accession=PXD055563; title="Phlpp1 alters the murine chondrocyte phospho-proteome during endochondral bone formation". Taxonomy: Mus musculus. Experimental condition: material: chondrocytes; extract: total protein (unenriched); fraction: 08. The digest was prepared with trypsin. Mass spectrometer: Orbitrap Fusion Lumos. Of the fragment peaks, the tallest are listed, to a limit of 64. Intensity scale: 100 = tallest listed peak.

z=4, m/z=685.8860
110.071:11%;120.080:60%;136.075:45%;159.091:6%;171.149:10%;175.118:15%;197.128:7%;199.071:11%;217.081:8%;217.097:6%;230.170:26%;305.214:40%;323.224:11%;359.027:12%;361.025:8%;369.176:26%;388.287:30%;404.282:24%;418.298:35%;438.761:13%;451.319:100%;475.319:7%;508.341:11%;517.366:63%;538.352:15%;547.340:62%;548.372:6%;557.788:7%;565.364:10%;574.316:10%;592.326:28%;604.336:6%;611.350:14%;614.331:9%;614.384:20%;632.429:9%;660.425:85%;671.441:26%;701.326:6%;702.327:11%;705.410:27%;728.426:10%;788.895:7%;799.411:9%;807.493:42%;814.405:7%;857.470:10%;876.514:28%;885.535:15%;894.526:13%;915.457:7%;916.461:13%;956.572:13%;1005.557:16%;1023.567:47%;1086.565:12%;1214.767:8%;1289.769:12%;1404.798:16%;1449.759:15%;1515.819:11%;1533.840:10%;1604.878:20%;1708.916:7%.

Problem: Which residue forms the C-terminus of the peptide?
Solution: K (lysine).

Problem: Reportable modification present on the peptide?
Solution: Yes. Modification(s): a TMTpro tag on the N-terminus, a TMTpro tag on K11 and a TMTpro tag on K15.

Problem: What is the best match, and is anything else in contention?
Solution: [TMTpro]-LELFSELAEDK[TMTpro]ENYK[TMTpro], 99%

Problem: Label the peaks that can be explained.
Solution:
  120.08 imm(F)
  136.08 imm(Y)
  199.07 int SE-H2O
  217.08 int SE
  305.21 tag ion
  418.30 b(1)
  451.32 y(1)
  547.34 b(2)
  614.38 y(2)
  632.43 a(3)
  660.43 b(3)
  728.43 y(3)
  807.49 b(4)
  857.47 y(4)
  876.51 b(5)-H2O
  894.53 b(5)
  1005.56 b(6)-H2O
  1023.57 b(6)
  1289.77 y(5)
  1404.80 y(6)
  1515.82 y(7)-H2O
  1533.84 y(7)
  1604.88 y(8)

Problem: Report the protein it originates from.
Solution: Heat shock protein HSP 90-beta (Hsp90ab1, P11499), residues 413 to 427.

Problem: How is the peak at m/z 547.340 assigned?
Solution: The peak at m/z 547.340 is the ion b(2), which here means the first 2 residues (LE), charge 1+.

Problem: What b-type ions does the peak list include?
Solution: b1, b2, b3, b4, b5 and b6.

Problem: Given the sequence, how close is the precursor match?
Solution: The m/z calculates to 685.8861, so the error is -0.1 ppm.